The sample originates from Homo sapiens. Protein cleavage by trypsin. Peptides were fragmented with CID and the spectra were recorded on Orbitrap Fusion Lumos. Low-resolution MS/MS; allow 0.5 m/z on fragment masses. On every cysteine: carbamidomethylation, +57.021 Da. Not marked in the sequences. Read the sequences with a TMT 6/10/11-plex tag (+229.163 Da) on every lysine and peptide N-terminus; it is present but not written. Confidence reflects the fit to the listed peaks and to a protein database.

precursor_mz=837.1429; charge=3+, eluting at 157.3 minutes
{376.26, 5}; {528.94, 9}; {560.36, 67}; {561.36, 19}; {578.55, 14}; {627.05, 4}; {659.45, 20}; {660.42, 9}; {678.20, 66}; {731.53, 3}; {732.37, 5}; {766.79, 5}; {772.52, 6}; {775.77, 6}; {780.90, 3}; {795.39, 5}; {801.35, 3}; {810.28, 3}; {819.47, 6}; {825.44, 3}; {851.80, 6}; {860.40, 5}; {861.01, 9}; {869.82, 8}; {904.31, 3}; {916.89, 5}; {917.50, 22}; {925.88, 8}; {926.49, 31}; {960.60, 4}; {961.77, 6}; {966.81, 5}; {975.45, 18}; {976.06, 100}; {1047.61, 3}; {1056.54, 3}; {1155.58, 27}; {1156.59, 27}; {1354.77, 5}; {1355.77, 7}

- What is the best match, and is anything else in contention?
  LSSWHTDVPPISSTLVPSK
Match probability: 99%
Other possibilities: none

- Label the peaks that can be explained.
  y1+ = 376.26, y3+ = 560.36, y4+ = 659.45, y5+ = 772.52, y7+ = 960.60, y8+ = 1047.61, y11+ = 1354.77, y11++ = 678.20, y15++ = 904.31, b7+ = 1056.54, b7++ = 528.94, b8+ = 1155.58, b8++ = 578.55, b9++ = 627.05, b15++ = 926.49, b16++ = 975.45, y3+ 13C = 561.36, y4+ 13C = 660.42

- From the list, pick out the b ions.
  b7, b8, b9, b15 and b16.

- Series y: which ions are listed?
  y1, y3, y4, y5, y7, y8, y11 and y15.